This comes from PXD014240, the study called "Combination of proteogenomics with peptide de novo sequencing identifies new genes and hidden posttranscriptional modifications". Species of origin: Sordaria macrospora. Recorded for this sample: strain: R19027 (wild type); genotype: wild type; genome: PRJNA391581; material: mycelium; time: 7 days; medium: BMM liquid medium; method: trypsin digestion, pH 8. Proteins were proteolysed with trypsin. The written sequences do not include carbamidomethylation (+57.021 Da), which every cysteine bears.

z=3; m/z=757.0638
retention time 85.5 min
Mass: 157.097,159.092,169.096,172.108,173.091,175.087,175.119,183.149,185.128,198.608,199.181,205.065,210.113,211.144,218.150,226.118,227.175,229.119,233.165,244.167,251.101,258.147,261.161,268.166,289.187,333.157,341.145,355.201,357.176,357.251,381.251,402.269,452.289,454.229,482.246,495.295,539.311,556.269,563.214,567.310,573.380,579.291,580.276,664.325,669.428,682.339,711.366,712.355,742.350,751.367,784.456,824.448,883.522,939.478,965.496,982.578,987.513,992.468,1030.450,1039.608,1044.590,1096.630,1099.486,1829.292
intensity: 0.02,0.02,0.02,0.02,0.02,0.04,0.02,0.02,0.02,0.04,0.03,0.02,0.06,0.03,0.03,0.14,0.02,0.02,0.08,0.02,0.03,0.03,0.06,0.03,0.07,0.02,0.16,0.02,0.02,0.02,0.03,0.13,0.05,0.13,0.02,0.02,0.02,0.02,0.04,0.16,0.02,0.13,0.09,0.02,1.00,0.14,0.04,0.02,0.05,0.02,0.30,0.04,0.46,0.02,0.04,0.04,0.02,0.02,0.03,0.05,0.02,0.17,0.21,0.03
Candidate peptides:
1. SGLPQDLLDSM[Oxidation]GGVVDPGILAAK	0.99
Modified residues: oxidation on M11
Calculated monoisotopic mass: 2268.1671 Da
Precursor mass error: +1.1 ppm
Bond coverage: 14 of 22
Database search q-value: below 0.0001
Protein: Large ribosomal subunit protein uL2m (SMACR_04259, A0A8S8ZR49)
Taxon: Sordaria macrospora
Fragment annotation:
218.15: y2
289.19: y3
402.27: y4
669.43: y7
784.46: y8
883.52: y9
982.58: y10
1039.61: y11
1096.63: y12
258.15: b3
355.20: b4
711.37: b7
824.45: b8
939.48: b9
580.28: b6-H2O
157.10: int. GV
183.15: int. LP-CO
185.13: int. LA
199.18: int. LL-CO
205.07: int. M[Oxidation]G
211.14: int. LP
226.12: int. PQ
227.18: int. LL
229.12: int. DL
268.17: int. GLP
341.15: int. PQD
357.18: int. QDL
381.25: int. PGIL
452.29: int. PGILA
454.23: int. LPQD
567.31: int. PQDLL
682.34: int. PQDLLD